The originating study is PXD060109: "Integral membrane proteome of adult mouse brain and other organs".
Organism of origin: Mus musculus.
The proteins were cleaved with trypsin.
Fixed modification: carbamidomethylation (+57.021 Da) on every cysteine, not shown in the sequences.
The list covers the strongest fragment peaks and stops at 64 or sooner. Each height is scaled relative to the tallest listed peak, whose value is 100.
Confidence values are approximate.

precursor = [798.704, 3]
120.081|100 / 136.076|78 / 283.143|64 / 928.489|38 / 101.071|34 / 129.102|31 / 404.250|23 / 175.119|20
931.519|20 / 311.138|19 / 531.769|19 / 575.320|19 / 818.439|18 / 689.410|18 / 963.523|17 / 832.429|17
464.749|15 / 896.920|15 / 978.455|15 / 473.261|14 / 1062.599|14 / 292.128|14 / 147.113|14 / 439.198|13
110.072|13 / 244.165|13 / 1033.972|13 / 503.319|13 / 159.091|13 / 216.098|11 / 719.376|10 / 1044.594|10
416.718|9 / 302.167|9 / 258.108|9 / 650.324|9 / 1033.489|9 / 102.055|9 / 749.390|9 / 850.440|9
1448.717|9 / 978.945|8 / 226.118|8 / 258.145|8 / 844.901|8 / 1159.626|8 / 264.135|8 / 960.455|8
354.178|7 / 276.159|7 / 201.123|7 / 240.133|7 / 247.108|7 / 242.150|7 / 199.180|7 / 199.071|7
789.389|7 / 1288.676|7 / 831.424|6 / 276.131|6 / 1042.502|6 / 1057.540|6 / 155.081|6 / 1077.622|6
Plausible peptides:
* FYQYSQECEDILEWVKEK (prob. 99%)
Elemental formula: C109H156N24O35S | Bond coverage: 15 of 17 | Protein's organism: Mus musculus | Measured neutral mass: 2393.090 Da
Ions assigned: y1 at 147.113, y2 at 276.159, y3 at 404.250, y4 at 503.319, y5 at 689.410, y6 at 818.439, y7 at 931.519, y8 at 1044.594, y9 at 1159.626, y10 at 1288.676, y11 at 1448.717, y12^2 at 789.389, y14^2 at 896.920, y15^2 at 978.455, y16^2 at 1042.502, b2 at 311.138, b3 at 439.198, y1-H2O at 129.102, y2-H2O at 258.145, y13-NH3^2 at 844.901, y16-H2O^2 at 1033.489, y16-NH3^2 at 1033.972, a2 at 283.143, int. SQ at 216.098, int. QE at 258.108, int. YQ-CO at 264.135, int. YQ at 292.128, Q immonium at 101.071, E immonium at 102.055, F immonium at 120.081, Y immonium at 136.076, W immonium at 159.091